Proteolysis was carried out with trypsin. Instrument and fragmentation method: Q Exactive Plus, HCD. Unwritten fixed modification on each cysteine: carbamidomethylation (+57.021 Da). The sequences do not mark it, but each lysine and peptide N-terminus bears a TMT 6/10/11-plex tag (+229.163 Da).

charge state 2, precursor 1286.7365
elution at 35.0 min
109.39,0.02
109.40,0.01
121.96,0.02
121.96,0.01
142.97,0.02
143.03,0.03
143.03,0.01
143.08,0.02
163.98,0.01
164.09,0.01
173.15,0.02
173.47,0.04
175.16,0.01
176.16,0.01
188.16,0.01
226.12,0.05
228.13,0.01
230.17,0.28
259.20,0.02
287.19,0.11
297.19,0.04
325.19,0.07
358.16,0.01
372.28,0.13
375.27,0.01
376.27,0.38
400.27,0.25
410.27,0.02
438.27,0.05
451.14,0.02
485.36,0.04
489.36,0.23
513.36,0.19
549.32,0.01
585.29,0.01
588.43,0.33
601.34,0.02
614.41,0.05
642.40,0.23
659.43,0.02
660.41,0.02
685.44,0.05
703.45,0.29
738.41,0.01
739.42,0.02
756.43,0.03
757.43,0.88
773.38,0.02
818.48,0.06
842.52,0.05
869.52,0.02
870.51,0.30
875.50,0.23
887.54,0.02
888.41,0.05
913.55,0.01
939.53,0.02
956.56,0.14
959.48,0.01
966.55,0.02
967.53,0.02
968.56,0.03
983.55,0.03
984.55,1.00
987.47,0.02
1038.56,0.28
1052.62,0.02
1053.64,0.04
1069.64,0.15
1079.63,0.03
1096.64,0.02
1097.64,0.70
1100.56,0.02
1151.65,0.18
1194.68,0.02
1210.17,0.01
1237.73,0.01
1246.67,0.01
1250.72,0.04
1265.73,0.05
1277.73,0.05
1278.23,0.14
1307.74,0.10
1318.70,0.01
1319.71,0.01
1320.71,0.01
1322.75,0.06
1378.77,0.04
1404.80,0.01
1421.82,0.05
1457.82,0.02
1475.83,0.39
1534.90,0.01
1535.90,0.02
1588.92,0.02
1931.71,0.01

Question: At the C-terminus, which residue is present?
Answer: It is lysine (K).

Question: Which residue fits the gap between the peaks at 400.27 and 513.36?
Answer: Difference 113.09, in line with leucine or isoleucine (L/I) (residue mass 113.08).

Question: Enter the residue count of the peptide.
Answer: 20 residues long.

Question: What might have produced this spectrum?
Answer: GILEDLNLPAGVIYGDDVLK
Confidence in the match: 99%
Alternatives: -

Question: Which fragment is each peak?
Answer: {"984.55": "b7", "757.43": "b5", "1097.64": "b8", "1475.83": "y12", "376.27": "y1", "588.43": "y3", "870.51": "b6", "703.45": "y4", "230.17": "cleaved tag", "1038.56": "y7", "400.27": "b2", "875.50": "y6", "642.40": "b4", "489.36": "y2", "513.36": "b3", "1151.65": "y8", "1069.64": "a8", "1278.23": "p-17^2", "956.56": "a7", "372.28": "a2", "287.19": "b1", "1307.74": "y10", "325.19": "NLP internal", "818.48": "y5", "1322.75": "b11", "842.52": "a6", "1421.82": "b12", "685.44": "y4-18", "1277.73": "p-18^2", "614.41": "a4", "226.12": "PAG internal", "438.27": "LNLP internal", "1265.73": "b10", "1378.77": "y11", "485.36": "a3", "1250.72": "y9", "1079.63": "b8-18", "1194.68": "b9", "1457.82": "y12-18", "966.55": "b7-18", "1588.92": "y13", "601.34": "PAGVIY internal", "967.53": "b7-17", "1535.90": "b13 iso1", "739.42": "b5-18", "259.20": "a1", "451.14": "YGDD internal", "738.41": "y12^2", "1534.90": "b13", "228.13": "LN internal", "1237.73": "a10", "1404.80": "b12-17", "358.16": "LED internal"}